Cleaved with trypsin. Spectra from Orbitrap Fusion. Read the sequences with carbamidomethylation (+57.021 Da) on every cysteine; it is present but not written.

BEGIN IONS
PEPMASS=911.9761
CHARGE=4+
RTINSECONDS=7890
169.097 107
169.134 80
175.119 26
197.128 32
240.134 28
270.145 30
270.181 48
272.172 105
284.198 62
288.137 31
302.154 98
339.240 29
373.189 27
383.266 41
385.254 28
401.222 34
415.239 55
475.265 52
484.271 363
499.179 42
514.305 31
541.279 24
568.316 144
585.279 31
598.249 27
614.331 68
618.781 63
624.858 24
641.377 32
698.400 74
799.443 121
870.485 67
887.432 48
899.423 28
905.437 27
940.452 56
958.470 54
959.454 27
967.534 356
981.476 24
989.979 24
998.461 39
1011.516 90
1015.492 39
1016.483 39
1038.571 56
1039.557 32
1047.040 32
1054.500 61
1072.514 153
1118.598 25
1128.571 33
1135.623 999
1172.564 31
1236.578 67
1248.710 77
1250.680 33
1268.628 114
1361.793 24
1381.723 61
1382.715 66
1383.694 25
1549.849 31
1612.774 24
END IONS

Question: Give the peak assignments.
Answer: 175.119 (y1 +R), 272.172 (y2 +P), 385.254 (y3 +L), 641.377 (y5 +QQ), 698.400 (y6 +G), 799.443 (y7 +T), 870.485 (y8 +A), 967.534 (y9 +P), 484.271 (y9 2+), 1038.571 (y10 +A), 1135.623 (y11 +P), 568.316 (y11 2+), 1248.710 (y12 +L), 624.858 (y12 2+), 1361.793 (y13 +L), 1549.849 (y15 +GM), 284.198 (b3 +LGL), 415.239 (b4 +M), 614.331 (b6 +AQ), 887.432 (b9 +TGD), 958.470 (b10 +A), 1015.492 (b11 +G), 1072.514 (b12 +G), 1268.628 (b14 +PV), 1381.723 (b15 +I), 475.265 (y9-H2O 2+), 1118.598 (y11-NH3), 940.452 (b10-H2O), 998.461 (b11-NH3), 1054.500 (b12-H2O), 169.097 (int PA), 169.134 (int PV-CO), 197.128 (int PV), 240.134 (int APA), 270.145 (int PAT), 288.137 (int VGM), 302.154 (int GLM), 373.189 (int GLMA), 401.222 (int VGML), 1382.715 (b15 13C)

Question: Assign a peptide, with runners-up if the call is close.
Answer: LGLMAQTGDAGGPVIDDQGTVVGMLLPAPATGQQLPR (99%)

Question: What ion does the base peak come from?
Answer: mz=1135.623; ion=y11; description=the last 11 residues (PAPATGQQLPR), charge 1+